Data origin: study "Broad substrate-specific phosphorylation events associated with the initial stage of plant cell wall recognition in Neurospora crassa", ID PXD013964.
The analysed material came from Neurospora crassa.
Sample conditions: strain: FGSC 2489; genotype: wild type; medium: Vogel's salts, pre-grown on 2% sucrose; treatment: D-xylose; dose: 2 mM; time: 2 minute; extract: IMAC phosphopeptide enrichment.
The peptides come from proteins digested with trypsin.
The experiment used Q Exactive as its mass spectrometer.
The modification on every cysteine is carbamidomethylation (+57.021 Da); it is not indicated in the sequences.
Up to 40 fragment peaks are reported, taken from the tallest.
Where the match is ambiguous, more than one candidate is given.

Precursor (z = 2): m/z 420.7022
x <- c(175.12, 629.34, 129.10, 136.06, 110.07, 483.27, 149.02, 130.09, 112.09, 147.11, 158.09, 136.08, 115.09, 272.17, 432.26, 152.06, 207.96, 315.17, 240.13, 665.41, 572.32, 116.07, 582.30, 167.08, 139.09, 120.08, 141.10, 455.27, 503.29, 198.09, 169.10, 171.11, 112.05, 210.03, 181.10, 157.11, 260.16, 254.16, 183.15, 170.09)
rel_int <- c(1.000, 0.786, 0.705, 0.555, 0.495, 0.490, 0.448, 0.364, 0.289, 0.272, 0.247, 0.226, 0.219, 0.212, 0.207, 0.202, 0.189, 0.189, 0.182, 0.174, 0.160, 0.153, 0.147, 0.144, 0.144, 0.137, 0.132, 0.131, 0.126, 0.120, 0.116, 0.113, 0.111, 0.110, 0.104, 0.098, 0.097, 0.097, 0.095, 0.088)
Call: IGS[+79.9663]AGTVR - 99%
Molecular formula: C31H58N11O14P; Precursor error: -0.5 ppm; Bond coverage: 4 of 7; Taxon: Neurospora crassa
Peaks accounted for:
112.09  imm(R-NH3)
157.11  y1-H2O
158.09  y1-NH3
171.11  b2
175.12  y1
240.13  b3-H3PO4
315.17  y7-H3PO4 2+
432.26  y4
503.29  y5
572.32  y6-H3PO4
629.34  y7-H3PO4